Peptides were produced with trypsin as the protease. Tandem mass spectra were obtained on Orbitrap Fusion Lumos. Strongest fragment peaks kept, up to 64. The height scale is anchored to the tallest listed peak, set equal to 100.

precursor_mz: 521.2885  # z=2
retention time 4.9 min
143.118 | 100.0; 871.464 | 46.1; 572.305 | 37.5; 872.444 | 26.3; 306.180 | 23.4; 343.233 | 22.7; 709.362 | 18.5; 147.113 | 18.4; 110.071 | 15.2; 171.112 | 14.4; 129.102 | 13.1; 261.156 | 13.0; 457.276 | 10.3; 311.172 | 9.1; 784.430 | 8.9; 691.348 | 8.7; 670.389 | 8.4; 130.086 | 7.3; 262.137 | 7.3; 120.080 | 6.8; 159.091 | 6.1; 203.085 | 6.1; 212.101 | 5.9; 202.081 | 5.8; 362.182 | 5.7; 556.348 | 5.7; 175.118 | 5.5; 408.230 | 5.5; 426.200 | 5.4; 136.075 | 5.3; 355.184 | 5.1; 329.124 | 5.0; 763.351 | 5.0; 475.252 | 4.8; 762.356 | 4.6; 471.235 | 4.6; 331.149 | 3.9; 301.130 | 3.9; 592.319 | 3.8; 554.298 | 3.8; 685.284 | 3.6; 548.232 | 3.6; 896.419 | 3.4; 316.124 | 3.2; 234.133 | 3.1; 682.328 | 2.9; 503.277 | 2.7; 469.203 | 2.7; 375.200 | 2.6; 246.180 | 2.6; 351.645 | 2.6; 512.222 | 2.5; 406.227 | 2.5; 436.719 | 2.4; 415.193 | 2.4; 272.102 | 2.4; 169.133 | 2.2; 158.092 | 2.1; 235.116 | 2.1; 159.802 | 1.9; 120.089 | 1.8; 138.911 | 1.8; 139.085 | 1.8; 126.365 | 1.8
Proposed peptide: AVSNNVNPVK (99%)
Mods: none; Calculated mass: 1040.5615 Da; Explained intensity: 50%; Cleavages seen: 8 of 9; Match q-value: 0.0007; Order not fixed by the main ion series: A1-V2
Fragment matches: 129.102 [y1-H2O], 130.086 [y1-NH3], 143.118 [a2], 147.113 [y1], 171.112 [b2], 202.081 [internal SN], 212.101 [internal NP], 246.180 [y2], 311.172 [internal VNP], 316.124 [internal SNN], 343.233 [y3], 415.193 [internal VSNN], 457.276 [y4], 469.203 [b5-NH3], 556.348 [y5], 670.389 [y6], 784.430 [y7], 871.464 [y8]